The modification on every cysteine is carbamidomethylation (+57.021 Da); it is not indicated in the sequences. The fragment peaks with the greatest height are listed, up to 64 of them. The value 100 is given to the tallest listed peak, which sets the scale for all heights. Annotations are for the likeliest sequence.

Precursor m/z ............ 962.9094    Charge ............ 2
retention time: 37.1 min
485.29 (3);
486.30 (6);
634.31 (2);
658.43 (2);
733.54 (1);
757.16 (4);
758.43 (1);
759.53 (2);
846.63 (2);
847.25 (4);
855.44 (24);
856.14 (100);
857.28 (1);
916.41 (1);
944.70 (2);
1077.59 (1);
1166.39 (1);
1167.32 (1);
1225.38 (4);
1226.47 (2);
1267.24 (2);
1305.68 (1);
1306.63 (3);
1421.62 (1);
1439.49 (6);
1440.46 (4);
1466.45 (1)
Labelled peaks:
| m/z | ion |
|---|---|
| 486.30 | y4 |
| 856.14 | y16++ |
| 1439.49 | b14 |
| 1440.46 | b14 iso1 |
Hits: {"DVPFCGGDCSATGN[Deamidated]PQ[Deamidated]LK": "70%", "DVPFCGGDCSATGN[Deamidated]PQLK as its M+1 isotope": "15%", "something else": "15%"}
Neutral mass: 1923.804 Da

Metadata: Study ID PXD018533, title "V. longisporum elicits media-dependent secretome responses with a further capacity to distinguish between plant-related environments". The sample was taken from Verticillium longisporum. Sample conditions: strain: Vl43; material: culture supernatant (exoproteome); medium: simulated xylem medium; time: 4 days in test medium after 4 days pre-culture. The peptides result from digestion with trypsin. Measured on LTQ Orbitrap Velos (CID). Fragments were measured at unit resolution, so match them within 0.5 m/z.